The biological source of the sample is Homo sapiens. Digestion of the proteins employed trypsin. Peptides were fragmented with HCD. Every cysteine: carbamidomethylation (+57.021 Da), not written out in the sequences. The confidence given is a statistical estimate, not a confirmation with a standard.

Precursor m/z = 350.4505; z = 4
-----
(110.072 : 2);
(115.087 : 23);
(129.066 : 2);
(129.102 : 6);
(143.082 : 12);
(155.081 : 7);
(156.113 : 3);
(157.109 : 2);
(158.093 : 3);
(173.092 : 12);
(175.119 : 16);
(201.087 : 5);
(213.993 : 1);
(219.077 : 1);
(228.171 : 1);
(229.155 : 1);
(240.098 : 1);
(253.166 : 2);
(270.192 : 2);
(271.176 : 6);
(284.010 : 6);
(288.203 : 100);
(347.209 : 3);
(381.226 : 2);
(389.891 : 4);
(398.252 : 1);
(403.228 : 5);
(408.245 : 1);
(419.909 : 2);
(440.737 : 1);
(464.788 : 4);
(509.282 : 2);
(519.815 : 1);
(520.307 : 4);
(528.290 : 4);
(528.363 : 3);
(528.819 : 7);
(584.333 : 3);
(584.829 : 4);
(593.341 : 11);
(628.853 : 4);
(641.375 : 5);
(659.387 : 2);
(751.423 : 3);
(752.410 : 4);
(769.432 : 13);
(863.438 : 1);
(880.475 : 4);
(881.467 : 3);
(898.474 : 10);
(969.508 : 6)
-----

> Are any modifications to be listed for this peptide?
None to report.

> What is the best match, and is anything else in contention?
AAAEQLRQKDLR
Estimated confidence: high
Not ruled out: none in contention

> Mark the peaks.
m/z 288.203: y2
m/z 115.087: a2
m/z 175.119: y1
m/z 173.092: AE-CO internal
m/z 143.082: b2
m/z 593.341: y9++
m/z 528.819: y8++
m/z 271.176: y2-NH3
m/z 641.375: y5-H2O
m/z 403.228: y3
m/z 201.087: AE internal
m/z 464.788: y7++
m/z 584.829: y9-NH3++
m/z 520.307: y8-NH3++
m/z 528.290: RQKD internal
m/z 628.853: y10++
m/z 584.333: y9-H2O++
m/z 158.093: y1-NH3
m/z 659.387: y5
m/z 270.192: y2-H2O
m/z 157.109: y1-H2O
m/z 519.815: y8-H2O++
m/z 408.245: y6++
m/z 398.252: QLR internal

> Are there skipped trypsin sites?
2 found, after R7 and K9.

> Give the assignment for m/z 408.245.
Ion: y6++. m/z: 408.245. Corresponds to the last 6 residues (RQKDLR), charge 2+.

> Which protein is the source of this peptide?
Galactosylgalactosylxylosylprotein 3-beta-glucuronosyltransferase 3 (B3GAT3, O94766), residues 39 to 50.